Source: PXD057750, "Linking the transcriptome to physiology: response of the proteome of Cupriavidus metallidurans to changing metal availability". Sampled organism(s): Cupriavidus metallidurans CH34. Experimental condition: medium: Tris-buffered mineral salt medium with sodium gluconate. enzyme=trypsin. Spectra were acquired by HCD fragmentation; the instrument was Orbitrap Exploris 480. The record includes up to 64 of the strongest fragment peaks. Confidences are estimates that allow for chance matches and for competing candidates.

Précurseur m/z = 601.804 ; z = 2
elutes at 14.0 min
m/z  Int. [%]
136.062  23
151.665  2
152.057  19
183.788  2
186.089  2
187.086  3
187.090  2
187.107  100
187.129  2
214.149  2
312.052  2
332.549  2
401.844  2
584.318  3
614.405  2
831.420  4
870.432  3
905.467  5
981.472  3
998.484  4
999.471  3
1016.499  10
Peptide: KAAQTTTEGQPA
ID confidence: uncertain
Precursor neutral mass: 1201.593 Da
Matched peaks:
- 186.089: GQ internal
- 187.107: y2
- 831.420: b8
- 870.432: b9-H2O
- 998.484: b10-H2O
- 999.471: b10-NH3
- 1016.499: b10